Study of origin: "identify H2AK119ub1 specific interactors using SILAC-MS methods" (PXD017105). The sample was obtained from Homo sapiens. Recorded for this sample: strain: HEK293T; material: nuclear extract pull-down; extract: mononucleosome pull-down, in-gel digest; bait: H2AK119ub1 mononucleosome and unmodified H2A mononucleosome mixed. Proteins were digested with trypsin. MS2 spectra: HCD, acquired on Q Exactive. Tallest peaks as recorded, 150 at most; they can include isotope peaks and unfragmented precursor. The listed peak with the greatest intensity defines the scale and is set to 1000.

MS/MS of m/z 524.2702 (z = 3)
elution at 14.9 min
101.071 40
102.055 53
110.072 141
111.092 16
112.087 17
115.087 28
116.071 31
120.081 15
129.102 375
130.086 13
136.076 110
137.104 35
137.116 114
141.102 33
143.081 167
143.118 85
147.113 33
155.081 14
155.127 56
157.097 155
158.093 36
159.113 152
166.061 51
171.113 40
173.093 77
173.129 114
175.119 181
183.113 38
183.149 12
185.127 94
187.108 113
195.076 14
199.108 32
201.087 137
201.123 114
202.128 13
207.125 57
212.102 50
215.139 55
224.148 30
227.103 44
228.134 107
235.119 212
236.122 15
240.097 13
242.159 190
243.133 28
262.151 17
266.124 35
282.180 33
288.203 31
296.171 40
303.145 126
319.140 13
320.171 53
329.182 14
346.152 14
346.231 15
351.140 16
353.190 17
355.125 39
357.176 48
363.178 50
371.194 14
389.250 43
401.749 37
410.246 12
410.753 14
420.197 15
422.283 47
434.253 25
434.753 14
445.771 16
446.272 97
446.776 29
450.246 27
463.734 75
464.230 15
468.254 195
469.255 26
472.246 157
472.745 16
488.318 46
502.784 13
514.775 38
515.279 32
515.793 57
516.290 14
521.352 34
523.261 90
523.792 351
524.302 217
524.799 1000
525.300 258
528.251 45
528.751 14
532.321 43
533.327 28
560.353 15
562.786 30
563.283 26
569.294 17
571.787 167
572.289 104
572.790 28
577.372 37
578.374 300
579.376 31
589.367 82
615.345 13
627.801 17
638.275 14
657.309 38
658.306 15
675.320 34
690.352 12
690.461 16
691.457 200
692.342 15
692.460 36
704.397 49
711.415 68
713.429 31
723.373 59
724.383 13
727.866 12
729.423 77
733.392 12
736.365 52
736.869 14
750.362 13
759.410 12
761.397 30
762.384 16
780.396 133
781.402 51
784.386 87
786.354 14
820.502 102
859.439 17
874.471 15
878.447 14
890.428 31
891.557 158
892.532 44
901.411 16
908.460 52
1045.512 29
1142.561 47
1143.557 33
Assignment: VSLEPHQGPGTPESK[Label:13C(6)15N(2)] [confident, 99%]
Chemical formula: C61[13C]6H107N17[15N]2O24
Calculated mass: 1569.7878 Da
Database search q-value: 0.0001
Source protein: Nuclear mitotic apparatus protein 1 (NUMA1, Q14980)
Taxon: Homo sapiens
Observed mass: 1569.789 Da
Residues whose order the peaks leave open: L3-E4, P9-G10, P12-E13
Ion assignments: 101.071 is imm Q, 102.055 is imm E, 110.072 is imm H, 137.116 is y1-H2O, 155.127 is y1, 159.113 is a2, 187.108 is b2, 212.102 is int. GPG, 224.148 is y2-H2O, 242.159 is y2, 282.180 is b3-H2O, 353.190 is y3-H2O, 363.178 is int. PHQ, 420.197 is int. PHQG, 450.246 is y4-H2O, 468.254 is y4, 469.255 is y4 iso1, 562.786 is y11-H2O^2+, 563.283 is y11-H2O^2+ iso1, 569.294 is y5, 571.787 is y11^2+, 572.289 is y11^2+ iso1, 572.790 is y11^2+ iso2, 627.801 is y12-NH3^2+, 723.373 is y7, 736.365 is y14^2+, 736.869 is y14^2+ iso1, 762.384 is y8-H2O, 780.396 is y8, 781.402 is y8 iso1, 908.460 is y9, 1045.512 is y10, 1142.561 is y11, 1143.557 is y11 iso1